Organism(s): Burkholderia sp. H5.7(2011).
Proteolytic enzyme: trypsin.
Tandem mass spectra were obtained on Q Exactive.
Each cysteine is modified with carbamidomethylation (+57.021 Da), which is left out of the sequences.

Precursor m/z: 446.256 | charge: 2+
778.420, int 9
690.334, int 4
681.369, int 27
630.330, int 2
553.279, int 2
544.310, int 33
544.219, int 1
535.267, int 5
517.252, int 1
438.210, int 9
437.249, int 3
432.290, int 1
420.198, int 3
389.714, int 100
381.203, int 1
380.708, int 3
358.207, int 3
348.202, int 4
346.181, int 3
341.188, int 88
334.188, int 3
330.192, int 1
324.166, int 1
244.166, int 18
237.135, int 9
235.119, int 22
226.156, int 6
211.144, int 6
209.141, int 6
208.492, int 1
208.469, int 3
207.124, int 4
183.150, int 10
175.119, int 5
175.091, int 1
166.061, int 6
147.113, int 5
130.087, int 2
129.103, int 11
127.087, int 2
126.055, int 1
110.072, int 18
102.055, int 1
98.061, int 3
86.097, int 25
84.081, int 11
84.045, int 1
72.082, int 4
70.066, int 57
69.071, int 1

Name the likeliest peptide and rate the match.
IPHVSNPK
How sure: high
Could also be: n/a

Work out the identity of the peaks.
70.066 imm(P) | 72.082 imm(V) | 84.081 imm(K-NH3) | 86.097 imm(L/I) | 110.072 imm(H) | 129.103 y1-H2O | 130.087 y1-NH3 | 147.113 y1 | 183.150 a2 | 207.124 internal PH-CO | 209.141 internal HV-CO | 211.144 b2 | 226.156 y2-H2O | 235.119 internal PH | 237.135 internal HV | 244.166 y2 | 324.166 internal HVS | 330.192 b3-H2O | 334.188 internal PHV | 341.188 y6++ | 348.202 b3 | 358.207 y3 | 380.708 y7-H2O++ | 381.203 y7-NH3++ | 389.714 y7++ | 437.249 p-H2O++ | 438.210 internal HVSN | 535.267 internal PHVSN | 544.310 y5 | 630.330 b6-H2O | 681.369 y6 | 778.420 y7